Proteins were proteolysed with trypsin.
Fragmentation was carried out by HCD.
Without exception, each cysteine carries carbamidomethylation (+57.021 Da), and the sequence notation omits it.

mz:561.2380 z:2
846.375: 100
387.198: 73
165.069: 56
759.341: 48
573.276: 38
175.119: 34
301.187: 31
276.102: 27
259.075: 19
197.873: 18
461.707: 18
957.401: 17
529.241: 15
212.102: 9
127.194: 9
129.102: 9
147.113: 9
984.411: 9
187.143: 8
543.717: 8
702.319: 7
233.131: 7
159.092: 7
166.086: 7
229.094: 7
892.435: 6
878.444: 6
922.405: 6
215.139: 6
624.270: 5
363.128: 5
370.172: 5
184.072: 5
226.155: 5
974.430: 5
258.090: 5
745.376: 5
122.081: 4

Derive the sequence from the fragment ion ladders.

With a charge of 2+, the precursor at m/z 561.2380 amounts to 1120.461 Da as a neutral molecule.

y ions, from the C-terminus, starting at water plus a proton (19.018):
y1 175.119: +156.101 = R
y3 387.198: +212.079 = possibly D + P (order not shown)
y4 573.276: +186.078 = W
y5 702.319: +129.043 = E
y6 759.341: +57.022 = G
y7 846.375: +87.034 = S
y8 974.430: +128.055 = Q
Last y ion to whole peptide (MH+): 147.04 = M(+15.99)

b ladder, read from the N-terminal end, beginning with a proton (1.007):
b2 276.102: +275.095 = possibly M(+15.99) + Q (order not shown)
b3 363.128: +87.026 = S

The steps fix M[Oxidation]QSGEW(212.079 Da)R, where a mass stands for residues that they leave open.

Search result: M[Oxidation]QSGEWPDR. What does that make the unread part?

Gap 212.079 -> PD (212.080)
Calculated mass 1120.461 Da; observed 1120.461 Da.

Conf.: very strong
Fragment ions:
  175.119 y1+
  387.198 y3+
  573.276 y4+
  702.319 y5+
  759.341 y6+
  846.375 y7+
  974.430 y8+
  276.102 b2+
  363.128 b3+
  370.172 y3-NH3+
  957.401 y8-NH3+
  212.102 b2-CH4SO+
  258.090 b2-H2O+
  259.075 b2-NH3+
  529.241 precursor-CH4SO++
  159.092 immonium W